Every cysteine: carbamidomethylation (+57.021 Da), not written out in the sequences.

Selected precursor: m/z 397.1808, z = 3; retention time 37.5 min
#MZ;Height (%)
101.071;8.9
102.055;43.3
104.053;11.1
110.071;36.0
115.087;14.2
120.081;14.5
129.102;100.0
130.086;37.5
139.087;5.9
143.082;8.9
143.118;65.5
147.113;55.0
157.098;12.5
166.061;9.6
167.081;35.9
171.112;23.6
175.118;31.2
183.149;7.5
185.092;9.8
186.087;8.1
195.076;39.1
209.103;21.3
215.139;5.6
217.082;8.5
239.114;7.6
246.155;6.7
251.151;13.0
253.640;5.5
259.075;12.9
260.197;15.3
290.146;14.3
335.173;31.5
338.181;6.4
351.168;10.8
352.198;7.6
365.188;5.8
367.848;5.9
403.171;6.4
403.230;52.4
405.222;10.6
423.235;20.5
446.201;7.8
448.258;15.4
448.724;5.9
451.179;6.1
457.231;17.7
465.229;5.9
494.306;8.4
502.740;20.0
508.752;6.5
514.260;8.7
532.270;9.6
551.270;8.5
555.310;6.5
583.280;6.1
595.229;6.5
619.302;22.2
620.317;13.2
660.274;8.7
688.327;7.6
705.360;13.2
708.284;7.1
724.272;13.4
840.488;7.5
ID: EM[Oxidation]AHQELGMK
Confidence: 99%
Alternatives: none in contention
Mods: oxidation on M2; Chemical formula: C48H80N14O17S2; Calculated monoisotopic mass: 1188.5267 Da; Cleavages seen: 5 of 9; Order taken from the database: E1-M2, A3-H4, Q5-E6, G8-M9
Identified fragments: imm Q = 101.071, a1+ = 102.055, imm M = 104.053, imm H = 110.071, y1-H2O+ = 129.102, y1-NH3+ = 130.086, y1+ = 147.113, b2-H2O+ = 259.075, y3+ = 335.173, y4+ = 448.258, y8++ = 457.231, b5-H2O+ = 595.229, y6-NH3+ = 688.327, y6+ = 705.360, b6-H2O+ = 724.272

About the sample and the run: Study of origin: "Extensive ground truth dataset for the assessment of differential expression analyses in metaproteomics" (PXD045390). Proteolysis: trypsin. The spectra come from Orbitrap Exploris 480, and fragmentation was by HCD.